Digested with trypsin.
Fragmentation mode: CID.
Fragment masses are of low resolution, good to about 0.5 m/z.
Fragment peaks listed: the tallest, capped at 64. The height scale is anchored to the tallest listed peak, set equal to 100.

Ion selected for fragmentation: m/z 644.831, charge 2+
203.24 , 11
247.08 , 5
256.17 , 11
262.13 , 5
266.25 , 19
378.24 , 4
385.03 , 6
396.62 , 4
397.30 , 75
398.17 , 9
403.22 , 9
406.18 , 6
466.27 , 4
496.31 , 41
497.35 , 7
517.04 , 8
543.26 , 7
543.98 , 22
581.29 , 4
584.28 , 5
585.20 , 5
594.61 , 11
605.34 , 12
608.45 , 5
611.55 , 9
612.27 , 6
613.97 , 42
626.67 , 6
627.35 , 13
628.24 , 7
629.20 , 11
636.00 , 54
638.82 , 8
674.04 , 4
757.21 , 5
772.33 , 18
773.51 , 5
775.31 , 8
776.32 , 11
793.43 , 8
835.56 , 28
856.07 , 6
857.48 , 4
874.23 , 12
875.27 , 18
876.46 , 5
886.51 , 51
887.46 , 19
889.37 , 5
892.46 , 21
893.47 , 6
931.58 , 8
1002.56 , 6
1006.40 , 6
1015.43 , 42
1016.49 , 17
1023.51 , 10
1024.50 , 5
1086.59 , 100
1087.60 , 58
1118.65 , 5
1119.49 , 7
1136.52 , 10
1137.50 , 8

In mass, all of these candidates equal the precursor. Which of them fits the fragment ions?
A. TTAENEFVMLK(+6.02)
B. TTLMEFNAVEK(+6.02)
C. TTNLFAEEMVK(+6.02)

Chosen: A (TTAENEFVMLK(+6.02)). The b and y ion matches total 16 for A, 5 for B and 5 for C.

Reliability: 0.99
Marked peaks:
1086.59,y9+
397.30,y3+
1087.60,y9+ 13C
636.00,precursor-H2O++
886.51,y7+
1015.43,y8+
496.31,y4+
543.98,y9++
892.46,b8+
887.46,y7+ 13C
266.25,y2+
772.33,y6+
1016.49,y8+ 13C
203.24,b2+
776.32,b7-NH3+
594.61,y10++
256.17,b3-H2O+
629.20,b6-NH3+
1136.52,b10+
1023.51,b9+
398.17,y3+ 13C
403.22,b4+
793.43,b7+
775.31,b7-H2O+
1137.50,b10+ 13C
1119.49,b10-NH3+
497.35,y4+ 13C
893.47,b8+ 13C
1006.40,b9-NH3+
1118.65,b10-H2O+
773.51,y6+ 13C
1024.50,b9+ 13C